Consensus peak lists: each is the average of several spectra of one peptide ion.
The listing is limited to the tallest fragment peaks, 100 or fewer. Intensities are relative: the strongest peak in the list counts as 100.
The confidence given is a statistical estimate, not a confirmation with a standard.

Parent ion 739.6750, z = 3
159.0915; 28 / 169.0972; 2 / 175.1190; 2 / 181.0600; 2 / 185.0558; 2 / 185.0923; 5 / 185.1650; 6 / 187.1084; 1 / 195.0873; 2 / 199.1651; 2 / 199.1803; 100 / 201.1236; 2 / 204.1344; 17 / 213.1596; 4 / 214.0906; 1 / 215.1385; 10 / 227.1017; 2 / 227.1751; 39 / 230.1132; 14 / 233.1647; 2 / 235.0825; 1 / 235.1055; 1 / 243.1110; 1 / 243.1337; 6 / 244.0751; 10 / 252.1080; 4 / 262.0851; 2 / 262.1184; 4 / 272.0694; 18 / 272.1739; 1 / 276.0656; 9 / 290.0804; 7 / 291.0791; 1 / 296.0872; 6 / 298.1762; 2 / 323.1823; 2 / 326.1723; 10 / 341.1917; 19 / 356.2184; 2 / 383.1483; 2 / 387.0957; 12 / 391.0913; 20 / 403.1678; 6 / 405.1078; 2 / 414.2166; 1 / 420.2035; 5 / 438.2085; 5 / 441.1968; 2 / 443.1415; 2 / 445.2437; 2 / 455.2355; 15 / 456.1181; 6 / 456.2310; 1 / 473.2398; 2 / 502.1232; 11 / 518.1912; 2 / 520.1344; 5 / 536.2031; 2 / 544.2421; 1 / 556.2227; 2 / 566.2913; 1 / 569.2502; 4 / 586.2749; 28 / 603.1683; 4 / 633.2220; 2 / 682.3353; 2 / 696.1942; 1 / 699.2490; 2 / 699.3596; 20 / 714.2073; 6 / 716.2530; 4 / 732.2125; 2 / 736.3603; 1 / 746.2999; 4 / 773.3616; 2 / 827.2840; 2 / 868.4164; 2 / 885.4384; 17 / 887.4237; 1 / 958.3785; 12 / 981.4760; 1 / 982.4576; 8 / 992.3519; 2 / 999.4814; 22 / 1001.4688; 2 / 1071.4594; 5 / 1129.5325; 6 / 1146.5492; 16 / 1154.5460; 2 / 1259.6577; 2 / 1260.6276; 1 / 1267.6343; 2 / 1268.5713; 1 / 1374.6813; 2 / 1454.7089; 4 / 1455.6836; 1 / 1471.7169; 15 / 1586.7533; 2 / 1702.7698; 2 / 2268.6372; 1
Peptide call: LLEC(cam)DDPDLFNWLMNHGK
Probability: 0.99
PTMs: carbamidomethylation on C4; Calculated mass: 2216.0031 Da; Bond coverage: 13 of 17; From protein: FAD assembly factor SdhE (sdhE, P64559); Taxon: Escherichia coli
Assigned peaks: y2+ (204.1344), y3+ (341.1917), y4+ (455.2355), y5+ (586.2749), y6+ (699.3596), y7+ (885.4384), y8+ (999.4814), y9+ (1146.5492), y12+ (1471.7169), y12++ (736.3603), y13+ (1586.7533), b2+ (227.1751), b3+ (356.2184), b6+ (746.2999), b8+ (958.3785), b9+ (1071.4594), y2-NH3+ (187.1084), y3-H2O+ (323.1823), y4-NH3+ (438.2085), y5-NH3+ (569.2502), y6-NH3+ (682.3353), y7-NH3+ (868.4164), y8-NH3+ (982.4576), y9-NH3+ (1129.5325), a2+ (199.1803), int(HG) (195.0873), int(LE-CO) (215.1385), int(LE) (243.1337), int(NH) (252.1080), int(EC(cam)-CO) (262.0851), int(FN) (262.1184), int(EC(cam)-H2O) (272.0694), int(C(cam)D) (276.0656), int(EC(cam)) (290.0804), int(PDL) (326.1723), int(MNH) (383.1483), int(EC(cam)D-H2O) (387.0957), int(C(cam)DD) (391.0913), int(LEC(cam)) (403.1678), int(EC(cam)D) (405.1078), int(NWL) (414.2166), int(DPDL) (441.1968), int(DDPD) (443.1415), int(PDLF) (473.2398), int(LEC(cam)D) (518.1912), int(EC(cam)DD) (520.1344), int(PDLFNW) (773.3616), Imm-W (159.0915), int(EC(cam)) isotope (291.0791), y4+ isotope (456.2310)

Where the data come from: The sample was sourced from Escherichia coli. Peptide fragmentation: HCD.